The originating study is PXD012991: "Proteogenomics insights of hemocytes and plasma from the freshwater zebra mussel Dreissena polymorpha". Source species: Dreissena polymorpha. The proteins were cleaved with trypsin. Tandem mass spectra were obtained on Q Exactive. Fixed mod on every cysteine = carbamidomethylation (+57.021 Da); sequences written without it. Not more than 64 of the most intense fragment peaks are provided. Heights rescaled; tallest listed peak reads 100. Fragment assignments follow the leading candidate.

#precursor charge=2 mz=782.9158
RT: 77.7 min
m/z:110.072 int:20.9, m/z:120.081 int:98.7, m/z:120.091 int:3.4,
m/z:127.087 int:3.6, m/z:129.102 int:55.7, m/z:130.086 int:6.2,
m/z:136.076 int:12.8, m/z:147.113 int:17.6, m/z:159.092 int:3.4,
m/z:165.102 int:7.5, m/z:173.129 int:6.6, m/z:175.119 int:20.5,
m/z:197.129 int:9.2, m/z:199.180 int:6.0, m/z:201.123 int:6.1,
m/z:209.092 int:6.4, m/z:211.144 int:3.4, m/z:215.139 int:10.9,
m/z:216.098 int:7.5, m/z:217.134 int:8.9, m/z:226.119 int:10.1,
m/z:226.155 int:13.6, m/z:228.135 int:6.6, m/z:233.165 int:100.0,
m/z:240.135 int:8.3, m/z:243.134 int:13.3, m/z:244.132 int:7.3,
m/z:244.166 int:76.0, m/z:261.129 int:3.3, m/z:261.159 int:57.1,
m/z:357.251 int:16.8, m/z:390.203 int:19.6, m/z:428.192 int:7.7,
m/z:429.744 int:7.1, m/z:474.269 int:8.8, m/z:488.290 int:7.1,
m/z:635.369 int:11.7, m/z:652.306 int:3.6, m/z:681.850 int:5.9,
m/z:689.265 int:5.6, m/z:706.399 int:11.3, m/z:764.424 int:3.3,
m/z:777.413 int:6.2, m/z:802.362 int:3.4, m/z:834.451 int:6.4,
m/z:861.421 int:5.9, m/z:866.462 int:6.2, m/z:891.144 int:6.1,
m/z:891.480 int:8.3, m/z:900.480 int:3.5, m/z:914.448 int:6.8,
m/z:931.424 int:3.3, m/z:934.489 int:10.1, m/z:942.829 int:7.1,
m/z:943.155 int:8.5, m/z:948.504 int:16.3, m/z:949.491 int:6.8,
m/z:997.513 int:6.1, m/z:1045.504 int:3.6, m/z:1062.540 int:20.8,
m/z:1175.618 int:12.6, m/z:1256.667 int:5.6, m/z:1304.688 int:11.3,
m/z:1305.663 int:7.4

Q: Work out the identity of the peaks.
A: 233.165 -> a2, 120.081 -> immonium F, 244.166 -> y2, 261.159 -> b2, 129.102 -> y1-H2O, 1062.540 -> y9, 390.203 -> b3, 147.113 -> y1, 357.251 -> y3, 948.504 -> y8, 226.155 -> y2-H2O, 243.134 -> internal LE, 1175.618 -> y10, 635.369 -> y5, 1304.688 -> y11, 706.399 -> y6, 215.139 -> internal LE-CO, 428.192 -> internal NNQA, 488.290 -> y4, 228.135 -> internal LN, 834.451 -> y7, 130.086 -> y1-NH3, 1045.504 -> y9-NH3, 211.144 -> internal LP

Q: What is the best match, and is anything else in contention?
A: FLELNNQAFMLPK
Assignment confidence: 0.99

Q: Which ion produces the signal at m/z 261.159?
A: m/z 261.159: b2, the first 2 residues (FL), charge 1+.